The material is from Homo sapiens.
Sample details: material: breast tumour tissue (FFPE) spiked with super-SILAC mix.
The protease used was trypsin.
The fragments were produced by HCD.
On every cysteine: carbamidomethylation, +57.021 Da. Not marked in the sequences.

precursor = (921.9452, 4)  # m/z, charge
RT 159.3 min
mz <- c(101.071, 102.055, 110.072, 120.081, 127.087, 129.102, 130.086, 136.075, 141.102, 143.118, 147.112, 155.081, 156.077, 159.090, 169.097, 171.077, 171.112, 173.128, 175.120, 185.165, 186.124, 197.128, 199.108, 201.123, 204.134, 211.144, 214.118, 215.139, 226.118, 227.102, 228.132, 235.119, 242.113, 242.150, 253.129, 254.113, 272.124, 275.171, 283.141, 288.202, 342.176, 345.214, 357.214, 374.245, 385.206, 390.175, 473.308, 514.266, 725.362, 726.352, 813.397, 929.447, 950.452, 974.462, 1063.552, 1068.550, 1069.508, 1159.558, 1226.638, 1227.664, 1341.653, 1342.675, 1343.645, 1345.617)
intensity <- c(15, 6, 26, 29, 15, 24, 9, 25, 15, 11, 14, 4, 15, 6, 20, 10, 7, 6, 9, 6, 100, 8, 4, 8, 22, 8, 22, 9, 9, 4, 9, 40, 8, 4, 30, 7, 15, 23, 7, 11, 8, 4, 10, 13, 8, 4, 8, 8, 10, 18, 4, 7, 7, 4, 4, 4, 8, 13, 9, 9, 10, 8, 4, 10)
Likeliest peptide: NVQFNYPHTSVTDVTQNNFHN[Deamidated]YFGGSEIVVAGK 75% / none of these 25%
Neutral mass: 3683.752 Da
Fragment assignments: {"147.11": "y1+", "204.13": "y2+", "275.17": "y3+", "473.31": "y5+", "1226.64": "y12+", "813.40": "y15++", "214.12": "b2+", "342.18": "b3+", "129.10": "y1-H2O+", "130.09": "y1-NH3+", "357.21": "y4-NH3+", "186.12": "a2+", "143.12": "int(VA-CO)", "171.11": "int(VA)", "173.13": "int(VT-CO)", "201.12": "int(VT)", "228.13": "int(VQ)", "235.12": "int(PH)", "390.18": "int(QFN)", "101.07": "immonium Q", "102.06": "immonium E", "110.07": "immonium H", "120.08": "immonium F", "136.08": "immonium Y"}